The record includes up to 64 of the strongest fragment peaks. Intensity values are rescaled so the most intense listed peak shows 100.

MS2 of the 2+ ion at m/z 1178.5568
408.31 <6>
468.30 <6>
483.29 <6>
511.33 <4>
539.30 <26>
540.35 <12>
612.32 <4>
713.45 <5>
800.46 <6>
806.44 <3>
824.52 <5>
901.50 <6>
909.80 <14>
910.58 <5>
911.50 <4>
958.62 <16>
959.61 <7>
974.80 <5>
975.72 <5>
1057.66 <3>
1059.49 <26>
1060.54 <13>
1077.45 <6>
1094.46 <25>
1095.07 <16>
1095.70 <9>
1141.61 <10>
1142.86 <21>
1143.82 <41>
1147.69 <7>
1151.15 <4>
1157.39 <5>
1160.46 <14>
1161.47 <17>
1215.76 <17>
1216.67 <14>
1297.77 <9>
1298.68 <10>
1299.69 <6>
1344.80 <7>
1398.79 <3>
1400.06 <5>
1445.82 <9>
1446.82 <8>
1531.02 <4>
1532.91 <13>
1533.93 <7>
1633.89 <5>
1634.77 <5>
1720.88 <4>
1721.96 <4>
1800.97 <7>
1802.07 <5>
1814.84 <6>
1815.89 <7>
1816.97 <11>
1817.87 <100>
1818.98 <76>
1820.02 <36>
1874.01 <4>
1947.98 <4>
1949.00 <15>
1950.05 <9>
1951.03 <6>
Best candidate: APPAAMPSTSTEGVTGTSTEAQEK[Label:13C(6)15N(2)]
Confidence: very strong, 99%
Elemental formula: C90[13C]6H158N24[15N]2O40S
Calculated mass: 2355.0991 Da
Bond coverage: 16 of 23
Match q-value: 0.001
Protein match: Microtubule-associated protein (Map4, A0A0G2JFH2)
Protein positions: 811-834
Precursor neutral mass: 2355.099 Da
Explained peaks: y18 1817.87, y18 isotope 1818.98, y10 1059.49, b6 539.30, y22^2+ 1094.46, y12 1215.76, y9 958.62, y19 1949.00, y18^2+ 909.80, y12 isotope 1216.67, y10 isotope 1060.54, y15 1532.91, b6 isotope 540.35, b12 1141.61, b14 1297.77, y19 isotope 1950.05, y14 1445.82, y14 isotope 1446.82, y15 isotope 1533.93, y13 1344.80, y18-NH3 1800.97, y9 isotope 959.61, y7 800.46, b5 408.31, y4 483.29, y8 901.50, y6 713.45, y16 isotope 1634.77, y18-NH3 isotope 1802.07, b9 824.52, y16 1633.89, y5 612.32, a6 511.33, b20 1874.01, y17 1720.88, y17 isotope 1721.96, b9-H2O 806.44, b15 1398.79

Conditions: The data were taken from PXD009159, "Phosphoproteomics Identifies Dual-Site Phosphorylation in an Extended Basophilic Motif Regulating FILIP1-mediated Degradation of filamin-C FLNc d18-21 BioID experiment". The sample was obtained from Mus musculus. Experimental condition: strain: C2; material: myotubes; treatment: electrical pulse stimulation 4 h; time: differentiation day 4; extract: streptavidin pull-down of biotinylated proteins; mixed conditions: BirA* control, BirA*-FLNc d18-21 with biotin, BirA*-FLNc d18-21 without biotin. Peptides were produced with trypsin as the protease. Acquired on LTQ Orbitrap Elite. Low-resolution MS/MS; allow 0.5 m/z on fragment masses.